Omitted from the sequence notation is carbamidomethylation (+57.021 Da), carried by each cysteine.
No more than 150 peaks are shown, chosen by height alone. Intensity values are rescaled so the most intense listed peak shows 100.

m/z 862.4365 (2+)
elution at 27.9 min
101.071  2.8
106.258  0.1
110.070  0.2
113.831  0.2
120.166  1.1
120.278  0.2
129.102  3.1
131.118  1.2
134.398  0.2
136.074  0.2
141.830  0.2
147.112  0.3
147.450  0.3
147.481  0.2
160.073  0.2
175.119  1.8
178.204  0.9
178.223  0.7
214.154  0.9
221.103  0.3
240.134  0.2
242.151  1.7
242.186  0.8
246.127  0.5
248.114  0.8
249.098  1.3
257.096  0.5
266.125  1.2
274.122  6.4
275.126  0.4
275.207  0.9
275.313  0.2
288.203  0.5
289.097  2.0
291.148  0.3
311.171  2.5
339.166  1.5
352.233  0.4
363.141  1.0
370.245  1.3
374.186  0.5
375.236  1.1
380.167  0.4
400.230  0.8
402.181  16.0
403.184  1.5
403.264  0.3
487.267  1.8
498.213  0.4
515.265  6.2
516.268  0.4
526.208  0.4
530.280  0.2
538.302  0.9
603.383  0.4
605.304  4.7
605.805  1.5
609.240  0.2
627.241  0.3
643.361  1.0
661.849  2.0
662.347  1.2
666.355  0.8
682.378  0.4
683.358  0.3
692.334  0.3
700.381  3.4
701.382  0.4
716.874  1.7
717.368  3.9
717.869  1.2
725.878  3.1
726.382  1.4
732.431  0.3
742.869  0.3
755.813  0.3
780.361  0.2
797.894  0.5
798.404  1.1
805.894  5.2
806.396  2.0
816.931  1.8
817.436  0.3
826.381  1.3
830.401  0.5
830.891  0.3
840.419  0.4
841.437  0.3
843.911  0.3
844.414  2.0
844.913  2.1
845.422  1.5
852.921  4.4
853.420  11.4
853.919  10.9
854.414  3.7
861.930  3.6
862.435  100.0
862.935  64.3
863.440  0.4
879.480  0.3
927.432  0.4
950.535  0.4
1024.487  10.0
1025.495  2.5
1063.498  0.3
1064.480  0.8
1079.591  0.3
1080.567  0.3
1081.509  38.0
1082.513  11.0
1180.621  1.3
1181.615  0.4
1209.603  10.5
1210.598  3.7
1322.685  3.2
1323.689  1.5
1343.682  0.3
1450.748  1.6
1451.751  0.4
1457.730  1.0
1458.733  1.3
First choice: LCQLKGPTCQYSLR
Probability: 99%
Precursor mass error: +2.3 ppm
Share of listed intensity explained: 81%
Backbone bonds with an ion: 13 of 13
Observed mass: 1722.858 Da
Order taken from the database: none
Annotation:
mz,ion
862.435,precursor 2+
862.935,precursor 2+ M+1
1081.509,y9
402.181,b3
1082.513,y9 M+1
1209.603,y10
1024.487,y8
274.122,b2
515.265,b4
805.894,y13 2+
605.304,y10 2+
717.368,y12-NH3 2+
1210.598,y10 M+1
700.381,b6
1322.685,y11
725.878,y12 2+
101.071,imm. Q
1025.495,y8 M+1
806.396,y13 2+ M+1
661.849,y11 2+
289.097,int. CQ
175.119,y1
487.267,a4
242.151,int. QL
716.874,y12-H2O 2+
1450.748,y12
1323.689,y11 M+1
403.184,b3 M+1
605.805,y10 2+ M+1
726.382,y12 2+ M+1
826.381,y6
370.245,int. QLK
717.869,y12-NH3 2+ M+1
662.347,y11 2+ M+1
375.236,y3
643.361,b5
214.154,int. QL-CO
538.302,y4
242.186,int. LK
1064.480,y9-NH3
666.355,y5
246.127,a2
374.186,a3
288.203,y2
863.440,precursor 2+ M+2
1451.751,y12 M+1
516.268,b4 M+1
701.382,b6 M+1
275.126,b2 M+1
927.432,y7
1063.498,y9-H2O
683.358,b6-NH3
530.280,int. CQLK
136.074,imm. Y

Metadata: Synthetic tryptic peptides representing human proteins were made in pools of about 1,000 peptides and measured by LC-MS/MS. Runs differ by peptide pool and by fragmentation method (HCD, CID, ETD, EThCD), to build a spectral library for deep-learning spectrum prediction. Sample details: run type: standard; material: synthetic tryptic peptide pool. The instrument in this experiment was Orbitrap Fusion ETD; ions were fragmented by HCD. The peptides are synthetic standards.